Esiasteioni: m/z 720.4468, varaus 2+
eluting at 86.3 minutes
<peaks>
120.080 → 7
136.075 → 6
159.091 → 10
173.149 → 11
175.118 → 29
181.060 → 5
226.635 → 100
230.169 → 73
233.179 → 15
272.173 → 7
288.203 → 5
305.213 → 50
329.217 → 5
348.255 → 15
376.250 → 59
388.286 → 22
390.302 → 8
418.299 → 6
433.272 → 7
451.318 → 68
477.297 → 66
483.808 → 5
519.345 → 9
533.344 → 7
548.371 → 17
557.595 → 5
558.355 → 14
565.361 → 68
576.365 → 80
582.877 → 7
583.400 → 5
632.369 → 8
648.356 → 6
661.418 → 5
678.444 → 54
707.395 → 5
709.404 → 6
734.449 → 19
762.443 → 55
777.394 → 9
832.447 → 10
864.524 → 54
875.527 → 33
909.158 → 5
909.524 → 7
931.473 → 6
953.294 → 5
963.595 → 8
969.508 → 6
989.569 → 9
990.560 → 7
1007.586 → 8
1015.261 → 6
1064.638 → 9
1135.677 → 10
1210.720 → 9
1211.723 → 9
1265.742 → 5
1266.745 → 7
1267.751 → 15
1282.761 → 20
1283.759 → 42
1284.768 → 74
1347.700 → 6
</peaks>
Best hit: (+304.21)-ATVWINK(+304.21)
Estimated probability: 0.99
PTMs: a TMTpro tag on the N-terminus and a TMTpro tag on K7; Elemental formula: C55[13C]14H112N12[15N]4O16; Error: -0.2 ppm; Explained intensity: 52%; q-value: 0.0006; Protein match: N-acylneuraminate-9-phosphatase (Nanp, Q9CPT3); Protein positions: 205-211; Precursor neutral mass: 1438.879 Da; Residues whose order the peaks leave open: none
Assignments: 576.365 [b3], 565.361 [y2], 451.318 [y1], 477.297 [b2], 376.250 [b1], 762.443 [b4], 864.524 [y4], 678.444 [y3], 305.213 [whole tag], 875.527 [b5], 734.449 [a4], 548.371 [a3], 348.255 [a1], 558.355 [b3-H2O], 159.091 [immonium W], 989.569 [b6], 1064.638 [y6], 963.595 [y5], 661.418 [y3-NH3]

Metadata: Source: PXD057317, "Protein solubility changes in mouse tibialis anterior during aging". Derived from Mus musculus. Recorded for this sample: material: tibialis anterior muscle; fraction: 30. Enzyme used for proteolysis: trypsin. The mass spectrometer used was Orbitrap Exploris 480, with HCD as the fragmentation method.